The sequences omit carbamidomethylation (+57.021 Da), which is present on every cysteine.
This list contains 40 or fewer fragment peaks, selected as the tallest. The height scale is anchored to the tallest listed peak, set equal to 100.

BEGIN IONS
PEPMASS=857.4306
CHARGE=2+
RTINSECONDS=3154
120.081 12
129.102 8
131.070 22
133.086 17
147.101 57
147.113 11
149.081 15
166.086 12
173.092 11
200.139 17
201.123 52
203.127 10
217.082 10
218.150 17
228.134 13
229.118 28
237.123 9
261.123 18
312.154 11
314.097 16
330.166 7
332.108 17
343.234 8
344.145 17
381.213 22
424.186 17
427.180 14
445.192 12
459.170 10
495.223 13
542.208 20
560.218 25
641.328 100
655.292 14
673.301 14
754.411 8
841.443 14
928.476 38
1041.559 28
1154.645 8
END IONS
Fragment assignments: 147.11 y1; 218.15 y2; 381.21 y3; 641.33 y5; 754.41 y6; 841.44 y7; 928.48 y8; 1041.56 y9; 1154.65 y10; 229.12 b2; 344.15 b3; 459.17 b4; 560.22 b5; 673.30 b6; 129.10 y1-H2O; 200.14 y2-H2O; 542.21 b5-H2O; 655.29 b6-H2O; 201.12 a2; 217.08 internal-DT; 261.12 internal-PY; 312.15 internal-DTL-H2O; 314.10 internal-DDT-H2O; 330.17 internal-DTL; 332.11 internal-DDT; 424.19 internal-PYY; 445.19 internal-LDDT; 495.22 internal-PYYA
Interpretation: DLDDTLLSSIPYYAK
Probability: 99%
Close rivals: -
Elemental formula: C78H120N16O27; Mass error: -2.5 ppm; Intensity explained: 74%; Cleavages seen: 12 of 14; Precursor neutral mass: 1712.847 Da

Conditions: Source species: Arabidopsis thaliana. Recorded for this sample: material: anthers; time: flower stage 12-15; genotype: QQS overexpression (35S:QQS-GFP); extract: anti-GFP immunoprecipitation. Digestion was done with trypsin. Which instrument and fragmentation? LTQ and HCD.